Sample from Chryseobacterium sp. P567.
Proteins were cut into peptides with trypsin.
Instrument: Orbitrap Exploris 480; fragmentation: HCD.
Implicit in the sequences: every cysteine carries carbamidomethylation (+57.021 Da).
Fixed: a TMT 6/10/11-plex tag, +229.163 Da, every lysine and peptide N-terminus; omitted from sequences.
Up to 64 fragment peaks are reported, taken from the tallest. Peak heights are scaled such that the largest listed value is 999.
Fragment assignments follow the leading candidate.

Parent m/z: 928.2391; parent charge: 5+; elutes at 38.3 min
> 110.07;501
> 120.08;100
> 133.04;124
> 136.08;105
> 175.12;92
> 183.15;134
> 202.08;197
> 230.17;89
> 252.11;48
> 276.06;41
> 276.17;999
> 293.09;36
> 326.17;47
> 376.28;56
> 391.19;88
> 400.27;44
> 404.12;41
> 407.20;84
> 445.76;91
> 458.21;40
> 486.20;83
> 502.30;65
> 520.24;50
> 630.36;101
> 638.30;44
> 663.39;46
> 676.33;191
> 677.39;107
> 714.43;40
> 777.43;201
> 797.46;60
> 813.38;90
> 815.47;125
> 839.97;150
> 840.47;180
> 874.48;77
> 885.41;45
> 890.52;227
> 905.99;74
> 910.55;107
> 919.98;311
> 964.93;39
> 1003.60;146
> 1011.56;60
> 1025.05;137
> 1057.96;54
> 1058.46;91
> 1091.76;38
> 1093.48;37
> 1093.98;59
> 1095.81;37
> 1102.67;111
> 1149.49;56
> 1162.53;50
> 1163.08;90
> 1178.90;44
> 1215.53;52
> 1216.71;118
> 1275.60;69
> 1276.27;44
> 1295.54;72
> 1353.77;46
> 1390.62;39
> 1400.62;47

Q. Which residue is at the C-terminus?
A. Arginine, R.

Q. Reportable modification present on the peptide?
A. Yes. To report: deamidation on N36.

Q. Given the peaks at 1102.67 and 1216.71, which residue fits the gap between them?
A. The gap amounts to 114.04; the matching residue is asparagine (N) at residue mass 114.04.

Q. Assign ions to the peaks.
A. y1 (175.12); y2 (276.17); y3 (391.19); y4 (520.24); y6 (676.33); y7 (813.38); y7²⁺ (407.20); y11 (1275.60); y11²⁺ (638.30); y12 (1390.62); y16²⁺ (964.93); y18²⁺ (1057.96); y19²⁺ (1093.48); b2 (400.27); b4 (630.36); b5 (777.43); b6 (890.52); b7 (1003.60); b8 (1102.67); b9 (1216.71); b10 (1353.77); b10²⁺ (677.39); b13²⁺ (839.97); b14²⁺ (919.98); b16²⁺ (1025.05); y4-NH3²⁺ (252.11); internal DC (276.06); internal PLD (326.17); internal CDQ (404.12); internal PLDC (486.20); Imm-H (110.07); Imm-F (120.08); Imm-C(cam) (133.04); Imm-Y (136.08); intact tag (230.17); b13²⁺+i (840.47); y18²⁺+i (1058.46); y19²⁺+i (1093.98)

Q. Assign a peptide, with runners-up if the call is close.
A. AVTEFLLVNHPLDCPICDQAGECHLQDLGYEHGVEN(+0.98)TR [0.99]